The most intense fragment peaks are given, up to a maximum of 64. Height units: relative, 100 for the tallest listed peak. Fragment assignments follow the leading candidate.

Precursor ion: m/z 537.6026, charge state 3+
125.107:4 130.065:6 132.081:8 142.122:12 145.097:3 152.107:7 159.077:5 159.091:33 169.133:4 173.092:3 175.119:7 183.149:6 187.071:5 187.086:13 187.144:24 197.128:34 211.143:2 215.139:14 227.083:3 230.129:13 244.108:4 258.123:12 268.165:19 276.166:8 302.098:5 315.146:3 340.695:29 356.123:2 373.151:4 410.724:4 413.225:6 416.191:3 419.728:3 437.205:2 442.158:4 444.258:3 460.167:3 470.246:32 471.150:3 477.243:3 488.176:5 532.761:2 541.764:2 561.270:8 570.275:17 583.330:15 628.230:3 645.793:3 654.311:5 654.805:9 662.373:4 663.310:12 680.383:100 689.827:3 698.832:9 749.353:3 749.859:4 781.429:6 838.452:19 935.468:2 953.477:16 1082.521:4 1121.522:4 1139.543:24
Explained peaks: 145.10 is internal TA-CO | 159.08 is internal GT | 159.09 is imm W | 173.09 is internal TA | 175.12 is y1 | 183.15 is internal PL-CO | 187.07 is internal GE | 187.14 is a2 | 197.13 is b2-H2O | 211.14 is internal PL | 215.14 is b2 | 230.13 is internal AW-CO | 244.11 is internal WG | 258.12 is internal AW | 268.17 is b3-H2O | 276.17 is y2 | 302.10 is internal GED | 315.15 is internal AWG | 340.70 is y6²⁺ | 373.15 is internal WGE | 410.72 is y8-H2O²⁺ | 413.23 is y3 | 416.19 is internal TAWG | 419.73 is y8²⁺ | 470.25 is y4 | 477.24 is y9²⁺ | 488.18 is internal WGED | 532.76 is y10-H2O²⁺ | 541.76 is y10²⁺ | 561.27 is y11-H2O²⁺ | 570.28 is y11²⁺ | 583.33 is y5 | 654.31 is y12-H2O²⁺ | 654.81 is y12-NH3²⁺ | 662.37 is y6-H2O | 663.31 is y12²⁺ | 680.38 is y6 | 689.83 is y13-H2O²⁺ | 698.83 is y13²⁺ | 749.35 is y14²⁺ | 749.86 is y14²⁺ 13C | 781.43 is y7 | 838.45 is y8 | 935.47 is y9-H2O | 953.48 is y9 | 1082.52 is y10 | 1121.52 is y11-H2O | 1139.54 is y11
Peptide: LTAWGEDGTPLGHTR
Confidence: 0.99
Competing matches: none
Modifications: none; Elemental formula: C70H107N21O23; Calculated monoisotopic mass: 1609.7849 Da; Mass error: +0.7 ppm; Intensity explained: 87%; Backbone bonds with an ion: 14 of 14; Protein's organism: Homo sapiens; Precursor neutral mass: 1609.786 Da; Stretches of unproven order: none

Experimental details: The sample under study is from Homo sapiens. These are HCD spectra.